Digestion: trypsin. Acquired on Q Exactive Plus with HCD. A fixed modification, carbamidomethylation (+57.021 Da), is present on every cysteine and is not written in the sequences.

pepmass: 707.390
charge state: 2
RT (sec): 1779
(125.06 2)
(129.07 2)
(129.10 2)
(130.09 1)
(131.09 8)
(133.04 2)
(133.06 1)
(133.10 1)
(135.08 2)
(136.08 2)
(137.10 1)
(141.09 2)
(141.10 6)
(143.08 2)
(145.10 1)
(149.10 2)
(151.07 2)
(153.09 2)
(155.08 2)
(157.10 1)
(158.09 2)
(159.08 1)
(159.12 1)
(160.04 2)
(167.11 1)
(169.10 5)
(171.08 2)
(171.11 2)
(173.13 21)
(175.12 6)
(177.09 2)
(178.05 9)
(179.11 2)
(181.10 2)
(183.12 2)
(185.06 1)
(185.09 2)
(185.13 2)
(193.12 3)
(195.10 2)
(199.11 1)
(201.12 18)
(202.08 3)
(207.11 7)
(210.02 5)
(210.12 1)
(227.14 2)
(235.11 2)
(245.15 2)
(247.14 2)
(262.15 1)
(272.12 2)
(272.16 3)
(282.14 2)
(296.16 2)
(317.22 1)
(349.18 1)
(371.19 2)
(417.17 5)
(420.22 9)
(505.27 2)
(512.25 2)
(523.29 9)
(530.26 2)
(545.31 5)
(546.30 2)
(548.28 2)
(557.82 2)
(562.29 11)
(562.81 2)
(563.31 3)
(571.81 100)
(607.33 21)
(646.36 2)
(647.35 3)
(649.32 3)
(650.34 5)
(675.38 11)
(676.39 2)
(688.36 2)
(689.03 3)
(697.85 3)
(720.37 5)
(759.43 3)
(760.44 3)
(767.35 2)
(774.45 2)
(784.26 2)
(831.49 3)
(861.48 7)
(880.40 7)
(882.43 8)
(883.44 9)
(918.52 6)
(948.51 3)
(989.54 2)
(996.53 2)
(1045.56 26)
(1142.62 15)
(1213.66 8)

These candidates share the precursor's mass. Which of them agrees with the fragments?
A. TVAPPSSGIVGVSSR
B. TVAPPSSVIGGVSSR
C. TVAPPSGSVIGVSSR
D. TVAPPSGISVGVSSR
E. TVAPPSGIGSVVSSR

B, which is TVAPPSSVIGGVSSR. Matches among the b and y ions: 15 for A, 17 for B, 14 for C, 14 for D and 13 for E.

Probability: 99%
Peak assignments: 175.12 (y1) | 262.15 (y2) | 349.18 (y3) | 505.27 (y5) | 562.29 (y6) | 675.38 (y7) | 774.45 (y8) | 861.48 (y9) | 948.51 (y10) | 1045.56 (y11) | 523.29 (y11^2) | 1142.62 (y12) | 571.81 (y12^2) | 1213.66 (y13) | 607.33 (y13^2) | 201.12 (b2) | 272.16 (b3) | 158.09 (y1-17) | 562.81 (y12-18^2) | 183.12 (b2-18) | 173.13 (a2) | 141.10 (internal AP-28) | 169.10 (internal AP) | 171.11 (internal VA) | 185.09 (internal PS) | 272.12 (internal PSS) | 282.14 (internal PPS) | 371.19 (internal PSSV)